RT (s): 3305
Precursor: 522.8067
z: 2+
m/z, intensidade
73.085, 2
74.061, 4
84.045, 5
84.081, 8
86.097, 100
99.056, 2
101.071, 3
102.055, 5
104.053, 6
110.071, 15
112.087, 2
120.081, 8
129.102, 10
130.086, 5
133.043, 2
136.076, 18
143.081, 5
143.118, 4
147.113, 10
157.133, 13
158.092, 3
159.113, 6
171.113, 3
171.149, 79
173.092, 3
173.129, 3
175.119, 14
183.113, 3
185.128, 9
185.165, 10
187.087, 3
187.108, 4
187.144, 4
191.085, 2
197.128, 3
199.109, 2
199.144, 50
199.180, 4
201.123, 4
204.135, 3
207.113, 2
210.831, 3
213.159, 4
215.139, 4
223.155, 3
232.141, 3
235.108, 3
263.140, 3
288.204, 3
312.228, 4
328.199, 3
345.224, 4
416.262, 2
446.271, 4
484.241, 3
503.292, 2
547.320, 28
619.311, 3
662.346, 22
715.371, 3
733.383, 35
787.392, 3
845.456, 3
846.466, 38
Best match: VVIADTTIGR
Est. probability: 99%
Theoretical neutral mass: 1043.5975 Da
Precursor mass error: +1.3 ppm
Cleavages seen: 8 of 9
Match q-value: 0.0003
What each peak is: y_1 (175.119), y_2 (232.141), y_3 (345.224), y_4 (446.271), y_5 (547.320), y_6 (662.346), y_7 (733.383), y_8 (846.466), b_2 (199.144), b_3 (312.228), y_1-17 (158.092), y_3-17 (328.199), y_7-18 (715.371), a_2 (171.149), int IG-28 (143.118), int IA-28 (157.133), int IG (171.113), int IA (185.128), int VI-28 (185.165), int TI-28 (187.144), int TI-18 (197.128), int VI (213.159), int TI (215.139), imm. T (74.061), imm. L/I (86.097), imm. R-17 (112.087)

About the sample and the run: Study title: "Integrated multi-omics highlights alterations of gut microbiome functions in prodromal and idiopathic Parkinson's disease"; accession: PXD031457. Sample details: organism: human gut metagenome; material: feces. The proteins had been digested by trypsin. The data come from Q Exactive HF.